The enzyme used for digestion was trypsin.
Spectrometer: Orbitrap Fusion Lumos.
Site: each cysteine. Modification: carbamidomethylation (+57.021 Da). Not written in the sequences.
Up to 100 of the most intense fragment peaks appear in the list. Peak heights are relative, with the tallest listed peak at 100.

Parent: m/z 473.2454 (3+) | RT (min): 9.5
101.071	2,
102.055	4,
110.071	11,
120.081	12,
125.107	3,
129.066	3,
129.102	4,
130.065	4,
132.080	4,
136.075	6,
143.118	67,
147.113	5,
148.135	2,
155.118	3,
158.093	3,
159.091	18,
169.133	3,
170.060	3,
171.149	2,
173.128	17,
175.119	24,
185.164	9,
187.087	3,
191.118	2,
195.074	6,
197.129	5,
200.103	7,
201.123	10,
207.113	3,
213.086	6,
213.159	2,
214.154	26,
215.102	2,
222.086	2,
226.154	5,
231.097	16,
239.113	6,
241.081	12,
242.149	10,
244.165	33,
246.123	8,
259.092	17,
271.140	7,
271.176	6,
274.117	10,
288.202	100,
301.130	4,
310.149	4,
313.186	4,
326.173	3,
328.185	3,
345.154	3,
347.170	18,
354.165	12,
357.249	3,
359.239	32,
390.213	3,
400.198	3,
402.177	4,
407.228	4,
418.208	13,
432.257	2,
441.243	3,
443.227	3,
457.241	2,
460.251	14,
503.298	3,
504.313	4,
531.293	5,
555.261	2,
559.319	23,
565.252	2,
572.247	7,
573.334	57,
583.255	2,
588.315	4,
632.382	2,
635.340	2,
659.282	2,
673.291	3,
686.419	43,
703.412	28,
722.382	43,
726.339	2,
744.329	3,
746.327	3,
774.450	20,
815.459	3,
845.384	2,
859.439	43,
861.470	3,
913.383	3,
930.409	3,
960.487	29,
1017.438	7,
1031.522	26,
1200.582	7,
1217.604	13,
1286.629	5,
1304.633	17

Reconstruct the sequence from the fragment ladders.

The 3+ precursor ion, m/z 473.2454, has neutral mass 1416.714 Da.

y series read C-terminus first; origin at water plus a proton (19.018):
y1 175.119: +156.101 = R
y2 288.202: +113.083 = L/I
y4 460.251: +172.049 = possibly D + G
y5 559.319: +99.068 = V
y6 722.382: +163.063 = Y
y7 859.439: +137.057 = H
y8 960.487: +101.048 = T
y9 1031.522: +71.035 = A
y10 1217.604: +186.082 = W
y11 1304.633: +87.029 = S
What remains between the final y ion and the whole peptide (MH+)? 113.09 = L/I

Combined: LSWATHYV{172.049}LR. These steps give only the mass of each gap. Mass does not tell L from I, so L stands for either.

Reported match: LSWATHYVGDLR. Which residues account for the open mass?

GD weighs 172.048, for the gap of 172.049.
The whole peptide comes to 1416.715 Da, against 1416.714 measured.

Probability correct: 0.99
Marked peaks:
175.119: y1
288.202: y2
460.251: y4
559.319: y5
722.382: y6
859.439: y7
960.487: y8
1031.522: y9
1217.604: y10
1304.633: y11
201.123: b2
158.093: y1-17
271.176: y2-17
443.227: y4-17
1200.582: y10-17
1286.629: y11-18
173.128: a2
310.149: ATH internal
345.154: SWA internal
400.198: HYV internal
402.177: THY internal
110.071: imm. H
136.075: imm. Y
159.091: imm. W